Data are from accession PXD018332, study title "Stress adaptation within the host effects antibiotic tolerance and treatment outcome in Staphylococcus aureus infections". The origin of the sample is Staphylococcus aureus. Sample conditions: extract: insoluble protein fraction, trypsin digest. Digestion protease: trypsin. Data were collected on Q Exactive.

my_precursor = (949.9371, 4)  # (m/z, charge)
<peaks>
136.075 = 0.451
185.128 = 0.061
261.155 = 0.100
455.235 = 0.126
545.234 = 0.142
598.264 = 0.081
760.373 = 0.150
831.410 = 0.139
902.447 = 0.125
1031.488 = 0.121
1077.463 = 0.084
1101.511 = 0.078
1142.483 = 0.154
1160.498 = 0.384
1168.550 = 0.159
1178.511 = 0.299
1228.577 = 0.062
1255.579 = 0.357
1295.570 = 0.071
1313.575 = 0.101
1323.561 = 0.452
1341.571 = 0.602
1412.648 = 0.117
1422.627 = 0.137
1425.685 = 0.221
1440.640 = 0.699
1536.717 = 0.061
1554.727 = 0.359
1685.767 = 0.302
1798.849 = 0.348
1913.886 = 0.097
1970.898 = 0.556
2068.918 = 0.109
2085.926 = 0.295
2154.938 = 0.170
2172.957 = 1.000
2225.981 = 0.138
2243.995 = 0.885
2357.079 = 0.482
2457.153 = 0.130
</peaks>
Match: EGYNVVDHYTYVLASDGDLMEGISHEAASFAGHNK
ID confidence: 0.99
Modifications: none; Precursor error: +2.2 ppm; Matched intensity: 93%; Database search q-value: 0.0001
Fragment ions: 136.075: immonium Y, 185.128: int. LA, 261.155: y2, 455.235: y4, 545.234: b5-18, 760.373: y7, 831.410: y8, 902.447: y9, 1031.488: y10, 1077.463: b9, 1160.498: b10-18, 1168.550: y11, 1178.511: b10, 1228.577: y24^2, 1255.579: y12, 1313.575: a11, 1323.561: b11-18, 1341.571: b11, 1412.648: a12, 1422.627: b12-18, 1425.685: y14, 1440.640: b12, 1554.727: y15, 1685.767: y16, 1798.849: y17, 1913.886: y18, 1970.898: y19, 2085.926: y20, 2154.938: y21-18, 2172.957: y21, 2225.981: b20-17, 2243.995: y22, 2357.079: y23